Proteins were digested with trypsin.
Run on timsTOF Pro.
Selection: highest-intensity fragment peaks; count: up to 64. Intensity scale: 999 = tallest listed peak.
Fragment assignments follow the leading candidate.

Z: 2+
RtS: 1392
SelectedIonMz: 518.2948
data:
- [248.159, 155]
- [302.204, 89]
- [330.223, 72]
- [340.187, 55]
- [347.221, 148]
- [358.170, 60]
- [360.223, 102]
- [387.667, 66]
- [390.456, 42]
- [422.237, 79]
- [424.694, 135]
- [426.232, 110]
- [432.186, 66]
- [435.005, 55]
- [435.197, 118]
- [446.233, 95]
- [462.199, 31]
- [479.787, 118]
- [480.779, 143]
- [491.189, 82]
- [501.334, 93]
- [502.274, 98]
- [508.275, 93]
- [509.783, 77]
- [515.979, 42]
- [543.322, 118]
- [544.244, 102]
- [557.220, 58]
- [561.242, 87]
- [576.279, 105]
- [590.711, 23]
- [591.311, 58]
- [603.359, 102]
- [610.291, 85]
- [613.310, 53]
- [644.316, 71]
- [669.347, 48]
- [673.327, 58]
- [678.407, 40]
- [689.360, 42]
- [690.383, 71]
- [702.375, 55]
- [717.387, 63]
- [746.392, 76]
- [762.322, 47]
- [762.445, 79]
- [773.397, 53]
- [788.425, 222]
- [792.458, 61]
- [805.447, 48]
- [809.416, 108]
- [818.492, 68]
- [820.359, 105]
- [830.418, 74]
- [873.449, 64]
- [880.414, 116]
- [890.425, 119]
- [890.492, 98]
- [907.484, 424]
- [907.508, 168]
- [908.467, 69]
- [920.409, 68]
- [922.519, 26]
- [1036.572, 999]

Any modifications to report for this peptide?
No modifications to list.

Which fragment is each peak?
248.159 [y2 +TK]; 792.458 [y7]; 907.484 [y8 +D]; 358.170 [b3 +KDN]; 576.279 [b5 +AF]; 689.360 [b6 +L]; 788.425 [b7 +V]; 509.783 [precursor-NH3++]

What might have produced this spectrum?
KDNAFLVTK
How sure: 0.99

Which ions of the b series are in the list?
b3, b5, b6 and b7.

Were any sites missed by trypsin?
1, namely after K1.

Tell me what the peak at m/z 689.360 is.
The ion b6 gives the peak at m/z 689.360; it corresponds to the first 6 residues (KDNAFL), charge 1+.